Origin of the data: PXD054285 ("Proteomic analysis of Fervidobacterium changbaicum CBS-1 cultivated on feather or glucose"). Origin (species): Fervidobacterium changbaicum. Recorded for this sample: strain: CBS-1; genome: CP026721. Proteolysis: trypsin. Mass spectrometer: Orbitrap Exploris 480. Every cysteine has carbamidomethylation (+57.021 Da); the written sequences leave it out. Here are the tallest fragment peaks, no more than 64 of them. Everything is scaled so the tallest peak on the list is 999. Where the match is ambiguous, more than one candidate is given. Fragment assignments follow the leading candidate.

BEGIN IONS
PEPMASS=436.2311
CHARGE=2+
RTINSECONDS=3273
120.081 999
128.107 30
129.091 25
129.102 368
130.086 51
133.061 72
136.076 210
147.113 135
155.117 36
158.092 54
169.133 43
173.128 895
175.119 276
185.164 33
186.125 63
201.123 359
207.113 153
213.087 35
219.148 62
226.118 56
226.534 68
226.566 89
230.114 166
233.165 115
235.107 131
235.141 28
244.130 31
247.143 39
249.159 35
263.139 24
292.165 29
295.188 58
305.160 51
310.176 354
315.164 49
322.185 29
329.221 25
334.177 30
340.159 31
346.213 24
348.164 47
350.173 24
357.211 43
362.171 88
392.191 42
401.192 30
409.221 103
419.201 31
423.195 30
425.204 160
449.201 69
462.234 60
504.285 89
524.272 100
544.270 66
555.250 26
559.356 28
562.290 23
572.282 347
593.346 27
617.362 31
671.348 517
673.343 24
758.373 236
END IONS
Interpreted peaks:
| m/z | ion |
|---|---|
| 147.113 | y1 +K |
| 310.176 | y2 +Y |
| 425.204 | y3 +D |
| 524.272 | y4 +V |
| 758.373 | y6 +SF |
| 201.123 | b2 +LS |
| 562.290 | b5 +FVD |
| 129.102 | y1-H2O |
| 130.086 | y1-NH3 |
| 292.165 | y2-H2O |
| 173.128 | a2 |
| 207.113 | internal SF-CO |
| 219.148 | internal FV-CO |
| 235.107 | internal SF |
| 247.143 | internal FV |
| 334.177 | internal SFV |
| 362.171 | internal FVD |
| 449.201 | internal SFVD |
| 120.081 | immonium F |
| 136.076 | immonium Y |
Best match: LSFVDYK [99%]
PTMs: none
Molecular formula: C42H62N8O12
Theoretical neutral mass: 870.4487 Da
Error: -1.2 ppm
Intensity explained: 59%
From protein: Alcohol dehydrogenase (CBS1_03110, A0ABX5QR15)
Neutral mass: 870.448 Da
Stretches of unproven order: none